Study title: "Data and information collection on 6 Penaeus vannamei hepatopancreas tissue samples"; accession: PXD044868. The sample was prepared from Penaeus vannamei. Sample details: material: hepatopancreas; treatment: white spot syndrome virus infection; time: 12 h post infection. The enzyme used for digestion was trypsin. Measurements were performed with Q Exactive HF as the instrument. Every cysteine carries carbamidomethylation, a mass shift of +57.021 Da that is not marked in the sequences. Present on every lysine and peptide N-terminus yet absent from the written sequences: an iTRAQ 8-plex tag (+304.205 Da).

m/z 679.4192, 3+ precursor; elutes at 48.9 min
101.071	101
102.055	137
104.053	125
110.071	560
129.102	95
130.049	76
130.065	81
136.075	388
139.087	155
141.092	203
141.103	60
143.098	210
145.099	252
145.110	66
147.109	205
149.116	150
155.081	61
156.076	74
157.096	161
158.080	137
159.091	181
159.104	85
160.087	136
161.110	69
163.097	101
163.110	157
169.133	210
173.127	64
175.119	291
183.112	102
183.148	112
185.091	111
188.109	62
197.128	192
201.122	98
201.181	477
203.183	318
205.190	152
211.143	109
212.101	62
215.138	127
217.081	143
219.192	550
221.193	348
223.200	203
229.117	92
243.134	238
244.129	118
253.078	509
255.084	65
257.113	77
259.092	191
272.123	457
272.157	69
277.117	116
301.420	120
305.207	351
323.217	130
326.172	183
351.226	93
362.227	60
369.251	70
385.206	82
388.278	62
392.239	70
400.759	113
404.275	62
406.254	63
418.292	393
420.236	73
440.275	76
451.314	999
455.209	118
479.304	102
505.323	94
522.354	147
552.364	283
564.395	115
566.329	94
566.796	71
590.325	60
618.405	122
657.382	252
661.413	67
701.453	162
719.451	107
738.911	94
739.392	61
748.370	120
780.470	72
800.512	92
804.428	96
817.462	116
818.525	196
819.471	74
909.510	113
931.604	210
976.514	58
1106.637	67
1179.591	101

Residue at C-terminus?
K, lysine.

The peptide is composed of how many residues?
13 residues.

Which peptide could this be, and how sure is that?
TVITVLPVEEVTK
Confidence: very high

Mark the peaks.
451.314 is y(1); 552.364 is y(2); 931.604 is b(6); 818.525 is b(5); 701.453 is b(4)-H2O; 102.055 is imm(E); 618.405 is b(3); 909.510 is y(5); 719.451 is b(4); 505.323 is b(2); 800.512 is b(5)-H2O; 780.470 is y(4); 406.254 is b(1)